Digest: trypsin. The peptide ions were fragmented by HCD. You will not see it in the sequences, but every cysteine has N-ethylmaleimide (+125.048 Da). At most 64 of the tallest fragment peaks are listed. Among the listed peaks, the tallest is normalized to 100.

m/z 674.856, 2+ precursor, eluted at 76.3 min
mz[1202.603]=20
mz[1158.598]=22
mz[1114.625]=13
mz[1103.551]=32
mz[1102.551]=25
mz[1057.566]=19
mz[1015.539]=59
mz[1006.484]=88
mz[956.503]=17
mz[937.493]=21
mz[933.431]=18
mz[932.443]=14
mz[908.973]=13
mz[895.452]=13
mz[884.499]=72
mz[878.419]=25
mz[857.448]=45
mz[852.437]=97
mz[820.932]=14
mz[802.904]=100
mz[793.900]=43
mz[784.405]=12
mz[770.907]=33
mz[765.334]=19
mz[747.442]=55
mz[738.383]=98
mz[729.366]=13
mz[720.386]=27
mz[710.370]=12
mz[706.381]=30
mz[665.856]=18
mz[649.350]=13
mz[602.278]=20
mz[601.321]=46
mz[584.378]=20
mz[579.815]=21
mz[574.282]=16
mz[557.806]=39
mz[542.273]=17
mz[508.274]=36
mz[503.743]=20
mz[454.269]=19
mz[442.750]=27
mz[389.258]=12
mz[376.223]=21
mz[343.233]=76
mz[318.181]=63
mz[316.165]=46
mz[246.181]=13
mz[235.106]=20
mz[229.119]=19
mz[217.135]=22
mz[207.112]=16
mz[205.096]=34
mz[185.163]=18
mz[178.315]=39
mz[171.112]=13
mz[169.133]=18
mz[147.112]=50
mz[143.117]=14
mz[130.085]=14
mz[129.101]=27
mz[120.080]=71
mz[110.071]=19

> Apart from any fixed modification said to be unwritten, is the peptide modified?
Nope.

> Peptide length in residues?
The peptide is 11 residues long.

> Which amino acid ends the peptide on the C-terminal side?
Lysine (K)

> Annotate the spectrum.
147.11 → y1
246.18 → y2
343.23 → y3
584.38 → y5
747.44 → y6
884.50 → y7
442.75 → y7(2+)
1015.54 → y8
508.27 → y8(2+)
1114.63 → y9
557.81 → y9(2+)
601.32 → y10(2+)
235.11 → b2
602.28 → b5
765.33 → b6
878.42 → b7
1006.48 → b8
503.74 → b8(2+)
1103.55 → b9
1202.60 → b10
129.10 → y1-H2O
130.09 → y1-NH3
454.27 → y4-NH3
316.17 → b3-H2O
207.11 → a2
574.28 → a5
665.86 → prec-H2O(2+)
542.27 → int. HYLQ
110.07 → imm. H
120.08 → imm. F

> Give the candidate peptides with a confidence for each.
FSVMHYLQPVK
Match probability: 0.99
Not ruled out: none in contention

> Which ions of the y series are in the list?
y1, y2, y3, y5, y6, y7, y8, y9 and y10.